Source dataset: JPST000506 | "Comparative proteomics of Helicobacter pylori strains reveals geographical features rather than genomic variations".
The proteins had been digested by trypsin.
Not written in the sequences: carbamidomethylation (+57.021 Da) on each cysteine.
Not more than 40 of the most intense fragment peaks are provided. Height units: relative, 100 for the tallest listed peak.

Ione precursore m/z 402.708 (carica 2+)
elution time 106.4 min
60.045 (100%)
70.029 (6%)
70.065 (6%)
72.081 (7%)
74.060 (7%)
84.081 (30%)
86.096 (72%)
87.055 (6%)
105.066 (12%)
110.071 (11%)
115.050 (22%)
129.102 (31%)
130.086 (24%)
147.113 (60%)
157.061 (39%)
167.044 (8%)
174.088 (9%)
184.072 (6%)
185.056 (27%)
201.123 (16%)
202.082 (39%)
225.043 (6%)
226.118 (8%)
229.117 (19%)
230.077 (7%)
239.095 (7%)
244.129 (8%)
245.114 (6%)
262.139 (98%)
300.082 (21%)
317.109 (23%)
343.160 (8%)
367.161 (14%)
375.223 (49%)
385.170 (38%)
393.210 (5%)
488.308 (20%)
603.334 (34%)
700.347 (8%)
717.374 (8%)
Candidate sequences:
1. SNDLIDK	near certain, 99%
Theoretical neutral mass: 803.4025 Da
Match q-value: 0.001
From protein: Cytotoxicity-associated immunodominant antigen (cagA, Q9ZLT1)
Precursor neutral mass: 803.401 Da
Stretches of unproven order: none
Annotated peaks: y1 (147.113), y2 (262.139), y3 (375.223), y4 (488.308), y5 (603.334), y6 (717.374), b2 (202.082), b3 (317.109), y1-H2O (129.102), y1-NH3 (130.086), y2-H2O (244.129), y2-NH3 (245.114), y6-NH3 (700.347), b2-H2O (184.072), b2-NH3 (185.056), b3-NH3 (300.082), a1 (60.045), a2 (174.088), internal DL-CO (201.123), internal DL (229.117), internal ND (230.077), internal NDL (343.160), imm(K-NH3) (84.081), imm(L/I) (86.096), imm(N) (87.055)